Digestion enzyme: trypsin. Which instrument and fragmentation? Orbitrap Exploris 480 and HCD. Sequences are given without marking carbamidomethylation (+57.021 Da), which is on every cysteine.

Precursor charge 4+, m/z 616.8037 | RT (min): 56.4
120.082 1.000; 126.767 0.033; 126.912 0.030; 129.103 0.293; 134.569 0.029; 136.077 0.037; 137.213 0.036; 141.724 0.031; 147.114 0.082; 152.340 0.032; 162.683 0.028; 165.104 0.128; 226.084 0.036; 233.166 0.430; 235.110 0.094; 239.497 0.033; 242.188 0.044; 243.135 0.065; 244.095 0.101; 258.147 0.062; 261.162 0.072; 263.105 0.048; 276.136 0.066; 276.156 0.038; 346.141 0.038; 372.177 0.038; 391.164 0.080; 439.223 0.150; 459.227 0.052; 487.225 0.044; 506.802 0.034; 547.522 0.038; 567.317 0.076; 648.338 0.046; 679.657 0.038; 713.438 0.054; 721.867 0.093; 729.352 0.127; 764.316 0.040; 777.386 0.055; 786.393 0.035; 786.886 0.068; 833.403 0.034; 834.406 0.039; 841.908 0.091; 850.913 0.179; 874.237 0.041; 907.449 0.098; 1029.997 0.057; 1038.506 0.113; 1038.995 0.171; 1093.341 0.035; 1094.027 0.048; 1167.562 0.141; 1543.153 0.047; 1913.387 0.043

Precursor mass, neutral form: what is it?
2463.186 Da, which is the difference m/z − 1.00728 multiplied by 4.

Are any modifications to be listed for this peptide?
No, none to report.

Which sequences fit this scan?
1. LFQDFLEEFKEDNELKYEK [99%]

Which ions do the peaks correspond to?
[(147.114, "y1"), (276.156, "y2"), (439.223, "y3"), (567.317, "y4"), (1038.506, "y8"), (1167.562, "y9"), (648.338, "y10²⁺"), (721.867, "y11²⁺"), (786.393, "y12²⁺"), (850.913, "y13²⁺"), (907.449, "y14²⁺"), (261.162, "b2"), (129.103, "y1-H2O"), (258.147, "y2-H2O"), (777.386, "y12-H2O²⁺"), (841.908, "y13-H2O²⁺"), (1029.997, "y16-NH3²⁺"), (1094.027, "y17-NH3²⁺"), (487.225, "b4-NH3"), (233.166, "a2"), (235.110, "internal DF-CO"), (242.188, "internal LK"), (243.135, "internal LE"), (244.095, "internal QD"), (263.105, "internal DF"), (276.136, "internal FQ"), (372.177, "internal LEE"), (391.164, "internal FQD"), (120.082, "imm F"), (136.077, "imm Y")]

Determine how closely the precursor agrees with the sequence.
Error in ppm: +0.5 (calculated m/z 616.8034).